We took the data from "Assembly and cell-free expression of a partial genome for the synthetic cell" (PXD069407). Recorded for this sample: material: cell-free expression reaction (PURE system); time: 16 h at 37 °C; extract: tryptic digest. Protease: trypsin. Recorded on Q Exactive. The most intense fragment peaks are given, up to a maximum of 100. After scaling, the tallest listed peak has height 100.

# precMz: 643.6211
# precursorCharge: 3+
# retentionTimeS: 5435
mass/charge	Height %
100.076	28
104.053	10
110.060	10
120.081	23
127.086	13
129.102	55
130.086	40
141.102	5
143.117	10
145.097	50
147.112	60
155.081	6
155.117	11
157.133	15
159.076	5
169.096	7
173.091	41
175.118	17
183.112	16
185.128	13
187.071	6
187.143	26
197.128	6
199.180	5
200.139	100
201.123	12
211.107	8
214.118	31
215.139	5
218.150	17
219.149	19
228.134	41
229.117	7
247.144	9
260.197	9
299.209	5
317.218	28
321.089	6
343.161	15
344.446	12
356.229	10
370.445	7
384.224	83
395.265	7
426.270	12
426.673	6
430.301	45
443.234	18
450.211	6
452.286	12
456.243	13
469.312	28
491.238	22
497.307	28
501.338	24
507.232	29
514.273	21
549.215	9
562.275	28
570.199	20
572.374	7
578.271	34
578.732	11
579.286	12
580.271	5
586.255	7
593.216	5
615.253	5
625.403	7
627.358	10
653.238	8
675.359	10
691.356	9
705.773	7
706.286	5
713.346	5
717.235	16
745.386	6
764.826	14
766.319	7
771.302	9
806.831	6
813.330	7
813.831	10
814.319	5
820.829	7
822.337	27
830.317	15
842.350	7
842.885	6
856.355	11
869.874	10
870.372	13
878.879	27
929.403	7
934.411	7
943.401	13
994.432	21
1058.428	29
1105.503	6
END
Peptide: ATIDGLENMNSPEMVAAK and a potassium ion in place of a proton (+37.956 Da), position not fixed by the fragments
Reliability: low
Peak assignments: 104.053: M immonium | 129.102: y1-H2O | 130.086: y1-NH3 | 145.097: y3^2 | 147.112: y1 | 155.081: b2-H2O | 173.091: b2 | 200.139: y2-H2O | 201.123: y2-NH3 | 218.150: y2 | 586.255: y16^3 | 745.386: y7 | 764.826: y14^2 | 813.330: y15-H2O^2 | 813.831: y15-NH3^2 | 822.337: y15^2 | 869.874: y16-H2O^2 | 870.372: y16-NH3^2 | 878.879: y16^2 | 929.403: y17^2